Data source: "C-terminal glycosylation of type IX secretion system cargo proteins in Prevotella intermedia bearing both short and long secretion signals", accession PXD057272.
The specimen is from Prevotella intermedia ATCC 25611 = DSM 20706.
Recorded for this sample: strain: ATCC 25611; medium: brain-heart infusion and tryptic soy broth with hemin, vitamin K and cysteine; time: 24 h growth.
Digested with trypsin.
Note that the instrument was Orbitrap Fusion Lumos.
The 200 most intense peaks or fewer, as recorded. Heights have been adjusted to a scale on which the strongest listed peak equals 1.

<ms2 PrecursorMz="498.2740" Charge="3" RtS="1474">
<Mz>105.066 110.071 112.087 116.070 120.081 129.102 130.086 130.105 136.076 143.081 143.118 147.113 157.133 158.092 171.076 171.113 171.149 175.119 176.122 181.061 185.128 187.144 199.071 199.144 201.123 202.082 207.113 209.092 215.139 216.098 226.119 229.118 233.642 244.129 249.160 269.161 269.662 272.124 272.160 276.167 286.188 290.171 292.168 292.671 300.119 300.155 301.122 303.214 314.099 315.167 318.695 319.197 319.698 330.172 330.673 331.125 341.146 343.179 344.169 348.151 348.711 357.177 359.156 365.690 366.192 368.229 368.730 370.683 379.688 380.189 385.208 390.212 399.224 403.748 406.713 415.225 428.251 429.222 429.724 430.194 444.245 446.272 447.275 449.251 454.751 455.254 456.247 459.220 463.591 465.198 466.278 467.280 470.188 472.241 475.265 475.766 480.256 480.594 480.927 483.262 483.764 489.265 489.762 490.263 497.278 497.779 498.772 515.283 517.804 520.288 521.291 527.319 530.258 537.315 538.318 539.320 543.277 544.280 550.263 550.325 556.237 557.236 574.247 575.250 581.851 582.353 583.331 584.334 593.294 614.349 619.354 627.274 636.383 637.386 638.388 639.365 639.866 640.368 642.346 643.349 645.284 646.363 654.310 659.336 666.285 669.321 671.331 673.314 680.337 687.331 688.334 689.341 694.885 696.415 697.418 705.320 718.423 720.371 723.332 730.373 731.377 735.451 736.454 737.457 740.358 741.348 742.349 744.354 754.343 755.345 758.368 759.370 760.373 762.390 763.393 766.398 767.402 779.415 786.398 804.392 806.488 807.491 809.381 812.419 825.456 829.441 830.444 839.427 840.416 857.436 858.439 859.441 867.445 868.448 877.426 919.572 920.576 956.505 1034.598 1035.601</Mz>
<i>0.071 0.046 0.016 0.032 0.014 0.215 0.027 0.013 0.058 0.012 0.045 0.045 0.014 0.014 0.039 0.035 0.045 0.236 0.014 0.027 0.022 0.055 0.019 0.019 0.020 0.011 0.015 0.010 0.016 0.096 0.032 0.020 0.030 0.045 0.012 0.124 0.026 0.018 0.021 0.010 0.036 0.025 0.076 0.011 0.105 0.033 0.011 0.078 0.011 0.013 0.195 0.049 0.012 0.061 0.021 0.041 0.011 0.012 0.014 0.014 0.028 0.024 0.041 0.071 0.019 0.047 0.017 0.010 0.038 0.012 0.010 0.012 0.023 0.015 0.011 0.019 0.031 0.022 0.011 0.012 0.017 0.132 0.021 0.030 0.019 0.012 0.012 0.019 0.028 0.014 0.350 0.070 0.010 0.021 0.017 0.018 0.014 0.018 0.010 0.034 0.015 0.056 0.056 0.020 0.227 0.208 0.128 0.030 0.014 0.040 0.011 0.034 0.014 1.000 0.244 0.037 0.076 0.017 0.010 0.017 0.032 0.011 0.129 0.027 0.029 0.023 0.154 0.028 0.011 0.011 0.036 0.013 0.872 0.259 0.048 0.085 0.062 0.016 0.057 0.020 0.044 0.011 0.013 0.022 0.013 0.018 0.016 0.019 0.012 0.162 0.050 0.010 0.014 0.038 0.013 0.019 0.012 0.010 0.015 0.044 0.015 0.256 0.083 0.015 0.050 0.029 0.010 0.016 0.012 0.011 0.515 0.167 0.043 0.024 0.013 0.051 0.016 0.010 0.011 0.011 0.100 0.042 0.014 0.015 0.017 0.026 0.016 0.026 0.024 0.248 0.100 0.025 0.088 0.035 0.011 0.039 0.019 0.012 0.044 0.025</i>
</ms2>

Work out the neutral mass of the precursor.
By the relation M = (m/z − 1.00728) × 3, M is 1491.800 Da.

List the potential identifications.
SQDKDLAVVAYKR - 0.99

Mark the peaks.
R-NH3 immonium 112.087; Y immonium 136.076; AV-CO internal 143.118; LA-CO internal 157.133; y1-NH3 158.092; AV internal 171.113; VV-CO internal 171.149; y1 175.119; y1 isotope 176.122; LA internal 185.128; b2-NH3 199.071; VV internal 199.144; DL-CO internal 201.123; b2 216.098; DL internal 229.118; y3++ 233.642; DK internal 244.129; y4++ 269.161; y4++ isotope 269.662; y2-NH3 286.188; YK internal 292.168; DLA internal 300.155; y2 303.214; b3-NH3 314.099; y5++ 318.695; y5++ isotope 319.197; y5++ 2nd isotope 319.698; b3 331.125; b6++ 344.169; DKD internal 359.156; y6++ 368.229; y6++ isotope 368.730; b7-H2O++ 370.683; b7++ 379.688; b7++ isotope 380.189; DLAV internal 399.224; y7++ 403.748; KDLA internal 428.251; b8++ 429.222; b8++ isotope 429.724; y3-NH3 449.251; b4 459.220; y3 466.278; y3 isotope 467.280; DKDL internal 472.241; y9++ 517.804; y4-NH3 520.288; y4-NH3 isotope 521.291; y4 537.315; y4 isotope 538.318; y4 2nd isotope 539.320; b5-H2O 556.237; b5-H2O isotope 557.236; b5 574.247; b5 isotope 575.250; y10++ 581.851; y10++ isotope 582.353; y5-NH3 619.354; y5 636.383; y5 isotope 637.386; y5 2nd isotope 638.388; y11++ 639.365; y11++ isotope 639.866; y11++ 2nd isotope 640.368; a6 659.336; b6-H2O 669.321; b6 687.331; b6 isotope 688.334; b6 2nd isotope 689.341; y12-NH3++ 694.885; y6-NH3 718.423; a7 730.373; a7 isotope 731.377; y6 735.451; y6 isotope 736.454; y6 2nd isotope 737.457; b7-H2O 740.358; b7-NH3 741.348; b7-NH3 isotope 742.349; b7 758.368; b7 isotope 759.370; b7 2nd isotope 760.373; y7 806.488; y7 isotope 807.491; a8 829.441; a8 isotope 830.444; b8-H2O 839.427; b8-NH3 840.416; b8 857.436; b8 isotope 858.439; b8 2nd isotope 859.441; y8 919.572; y8 isotope 920.576; b9 956.505; y9 1034.598; y9 isotope 1035.601